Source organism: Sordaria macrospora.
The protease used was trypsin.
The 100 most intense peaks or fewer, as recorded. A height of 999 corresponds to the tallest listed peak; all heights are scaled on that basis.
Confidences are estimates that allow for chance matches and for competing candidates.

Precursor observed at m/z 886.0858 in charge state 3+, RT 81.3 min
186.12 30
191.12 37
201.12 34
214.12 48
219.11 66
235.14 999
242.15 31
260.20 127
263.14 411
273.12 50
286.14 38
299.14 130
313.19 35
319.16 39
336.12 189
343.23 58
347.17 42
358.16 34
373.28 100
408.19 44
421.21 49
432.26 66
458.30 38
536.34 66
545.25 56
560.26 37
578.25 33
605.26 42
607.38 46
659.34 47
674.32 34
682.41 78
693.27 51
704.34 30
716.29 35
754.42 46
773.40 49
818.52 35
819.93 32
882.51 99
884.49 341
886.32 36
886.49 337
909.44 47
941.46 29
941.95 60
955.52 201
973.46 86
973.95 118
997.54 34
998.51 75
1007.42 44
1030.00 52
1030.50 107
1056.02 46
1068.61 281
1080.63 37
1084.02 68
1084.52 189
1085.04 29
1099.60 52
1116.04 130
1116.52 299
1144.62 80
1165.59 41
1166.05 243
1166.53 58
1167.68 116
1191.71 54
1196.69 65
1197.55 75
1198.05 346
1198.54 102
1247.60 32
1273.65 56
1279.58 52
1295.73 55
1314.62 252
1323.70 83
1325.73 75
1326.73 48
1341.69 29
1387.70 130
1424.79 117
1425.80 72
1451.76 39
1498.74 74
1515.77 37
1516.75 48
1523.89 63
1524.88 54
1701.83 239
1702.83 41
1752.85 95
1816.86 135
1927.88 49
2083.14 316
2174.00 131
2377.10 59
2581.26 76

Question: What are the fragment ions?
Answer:
- y2+ +IK, 260.20
- y3+ +L, 373.28
- y4+ +Y, 536.34
- y5+ +A, 607.38
- y6+ +M[Oxidation], 754.42
- y7+ +K, 882.51
- y8+ +D, 997.54
- y9+ +F, 1144.62
- y10+ +E, 1273.65
- y11+ +N, 1387.70
- y12+ +Q, 1515.77
- y13+ +W, 1701.83
- y14+ +D, 1816.86
- y15++ +E, 973.46
- y16++ +L, 1030.00
- y17+ +D, 2174.00
- y18++ +G, 1116.04
- y19++ +Y, 1197.55
- b2+ +VY, 263.14
- y11-CH4SO+, 1323.70
- y12-CH4SO+, 1451.76
- y12-NH3+, 1498.74
- y14-CH4SO+, 1752.85
- y15-H2O+, 1927.88
- y18-CH4SO++, 1084.02
- y19-NH3+, 2377.10
- b3-H2O+, 408.19
- a2+, 235.14
- int(GDL), 286.14
- int(YGD), 336.12
- int(DLE), 358.16
- y16++ isotope, 1030.50
- y13+ isotope, 1702.83

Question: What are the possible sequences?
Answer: VYYGDLEDWQNEFDKM[Oxidation]AYLIK
Estimated probability: 0.90